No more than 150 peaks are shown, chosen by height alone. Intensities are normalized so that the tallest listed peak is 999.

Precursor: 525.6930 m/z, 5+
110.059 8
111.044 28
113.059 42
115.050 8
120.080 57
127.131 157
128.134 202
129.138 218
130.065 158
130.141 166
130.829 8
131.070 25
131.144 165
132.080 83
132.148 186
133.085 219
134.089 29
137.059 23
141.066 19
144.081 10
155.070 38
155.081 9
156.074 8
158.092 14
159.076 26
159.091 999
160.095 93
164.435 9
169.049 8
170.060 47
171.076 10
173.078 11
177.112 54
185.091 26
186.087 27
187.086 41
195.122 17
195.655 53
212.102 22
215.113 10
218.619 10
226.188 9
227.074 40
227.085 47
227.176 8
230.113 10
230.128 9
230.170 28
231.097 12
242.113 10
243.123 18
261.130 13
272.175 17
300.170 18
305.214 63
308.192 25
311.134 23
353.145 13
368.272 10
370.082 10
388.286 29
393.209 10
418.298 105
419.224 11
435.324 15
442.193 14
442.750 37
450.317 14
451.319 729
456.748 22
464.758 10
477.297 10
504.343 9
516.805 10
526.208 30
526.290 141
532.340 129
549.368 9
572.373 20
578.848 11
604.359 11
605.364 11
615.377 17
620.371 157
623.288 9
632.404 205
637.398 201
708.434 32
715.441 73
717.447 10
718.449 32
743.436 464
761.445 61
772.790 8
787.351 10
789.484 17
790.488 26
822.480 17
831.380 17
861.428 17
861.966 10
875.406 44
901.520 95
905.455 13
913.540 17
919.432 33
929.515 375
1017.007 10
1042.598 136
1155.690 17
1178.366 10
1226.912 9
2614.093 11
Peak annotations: y1 451.32, y2 637.40, y3 708.43, y4 822.48, b1 418.30, b2 532.34, b3 615.38, b4 743.44, b5 929.52, b6 1042.60, b7 1155.69, y2-NH3 620.37, a2 504.34, a4 715.44, a5 901.52, internal GT-H2O 141.07, internal AN-CO 158.09, internal GT 159.08, internal AN 186.09, internal T[-18.0106]Q 212.10, internal LL 227.18, internal TE 231.10, internal WL-CO 272.18, internal WL 300.17, immonium W 159.09, intact tag 305.21, reporter ion 127.13, reporter ion 128.13, reporter ion 129.14, reporter ion 130.14, reporter ion 131.14, reporter ion 132.15, immonium W iso1 160.10
Putative peptide: [+304.2071]-INT[-18.0106]QWLLTSGTTEANAWK[+304.2071] - highly likely
Calculated mass: 2623.4255 Da
Matched intensity: 68%
Bond coverage: 11 of 17
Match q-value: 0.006
Protein: Streptavidin (P22629)
Species: Streptomyces avidinii
Stretches of unproven order: T8-A14

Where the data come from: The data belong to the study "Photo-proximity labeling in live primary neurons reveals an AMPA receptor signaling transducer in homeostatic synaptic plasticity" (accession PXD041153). The sample was sourced from Rattus norvegicus. Sample details: material: primary neurons. Proteins were digested with trypsin. These spectra were measured on Orbitrap Exploris 480. Where isotope peaks gave a fragment's charge, it was converted to its singly charged m/z.